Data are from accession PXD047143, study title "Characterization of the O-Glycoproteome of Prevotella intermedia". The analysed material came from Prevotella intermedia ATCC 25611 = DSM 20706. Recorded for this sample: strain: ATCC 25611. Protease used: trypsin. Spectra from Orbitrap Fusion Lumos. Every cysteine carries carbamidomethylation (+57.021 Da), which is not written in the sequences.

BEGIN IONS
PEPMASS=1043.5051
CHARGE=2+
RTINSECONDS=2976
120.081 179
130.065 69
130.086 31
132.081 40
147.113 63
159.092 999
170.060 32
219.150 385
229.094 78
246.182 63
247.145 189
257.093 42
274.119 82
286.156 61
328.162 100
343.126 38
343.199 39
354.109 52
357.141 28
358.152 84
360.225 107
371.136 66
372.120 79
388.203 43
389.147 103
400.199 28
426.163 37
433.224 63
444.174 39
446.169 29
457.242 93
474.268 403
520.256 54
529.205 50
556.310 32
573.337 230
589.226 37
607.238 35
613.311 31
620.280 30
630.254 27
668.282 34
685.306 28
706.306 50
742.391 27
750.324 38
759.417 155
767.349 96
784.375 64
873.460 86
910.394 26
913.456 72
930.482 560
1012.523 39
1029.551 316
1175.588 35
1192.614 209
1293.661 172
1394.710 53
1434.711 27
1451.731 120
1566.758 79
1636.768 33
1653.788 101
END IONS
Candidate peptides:
1. FVWSDGTTYVGNWVNNVK [99%]
Precursor error: +0.0 ppm | Backbone bonds with an ion: 16 of 17 | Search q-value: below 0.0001
Identified fragments: 120.081: F immonium | 130.086: y1-NH3 | 147.113: y1 | 159.092: W immonium | 219.150: a2 | 229.094: int NN | 246.182: y2 | 247.145: b2 | 274.119: int WS | 286.156: int VW | 328.162: int VNN | 343.199: y3-NH3 | 358.152: int GNW | 360.225: y3 | 371.136: int WSD-H2O | 389.147: int WSD | 400.199: int NWV | 433.224: b3 | 446.169: int WSDG | 457.242: y4-NH3 | 474.268: y4 | 520.256: b4 | 556.310: y5-NH3 | 573.337: y5 | 742.391: y6-NH3 | 759.417: y6 | 873.460: y7 | 913.456: y8-NH3 | 930.482: y8 | 1012.523: y9-NH3 | 1029.551: y9 | 1175.588: y10-NH3 | 1192.614: y10 | 1293.661: y11 | 1394.710: y12 | 1434.711: y13-NH3 | 1451.731: y13 | 1566.758: y14 | 1636.768: y15-NH3 | 1653.788: y15